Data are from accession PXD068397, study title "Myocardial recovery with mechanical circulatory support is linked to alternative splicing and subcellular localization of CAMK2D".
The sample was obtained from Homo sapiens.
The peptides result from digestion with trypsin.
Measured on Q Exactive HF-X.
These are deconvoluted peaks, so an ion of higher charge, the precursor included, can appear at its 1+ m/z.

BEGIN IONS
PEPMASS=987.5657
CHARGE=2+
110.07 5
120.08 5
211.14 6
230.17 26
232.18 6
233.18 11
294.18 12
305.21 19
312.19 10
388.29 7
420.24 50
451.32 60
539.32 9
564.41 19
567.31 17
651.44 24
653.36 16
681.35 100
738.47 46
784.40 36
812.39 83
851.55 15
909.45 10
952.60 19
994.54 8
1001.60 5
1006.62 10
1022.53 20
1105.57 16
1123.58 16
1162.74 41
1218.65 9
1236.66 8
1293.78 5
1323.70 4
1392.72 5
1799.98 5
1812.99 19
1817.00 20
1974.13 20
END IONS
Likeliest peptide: [TMTpro]-DFNMPLTISSLK[TMTpro]
Certainty: 99%
Modifications: a TMTpro tag on the N-terminus and a TMTpro tag on K12
Formula: C77[13C]14H150N16[15N]4O25S
Calculated mass: 1973.1153 Da
Error: +0.8 ppm
Cleavages seen: 11 of 11
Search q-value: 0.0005
Source protein: PDZ and LIM domain protein 5 (PDLIM5, Q96HC4)
Residues: 23-34
Marked peaks: 451.32 is y1; 564.41 is y2; 651.44 is y3; 738.47 is y4; 851.55 is y5; 952.60 is y6; 1162.74 is y8; 1293.78 is y9; 420.24 is b1; 567.31 is b2; 681.35 is b3; 812.39 is b4; 909.45 is b5; 1022.53 is b6; 1123.58 is b7; 1236.66 is b8; 1323.70 is b9; 1105.57 is b7-H2O; 1218.65 is b8-H2O; 1392.72 is b10-H2O; 539.32 is a2; 653.36 is a3; 784.40 is a4; 994.54 is a6; 1974.13 is prec; 211.14 is int. PL; 294.18 is int. PLT-H2O; 312.19 is int. PLT; 120.08 is imm(F); 305.21 is whole tag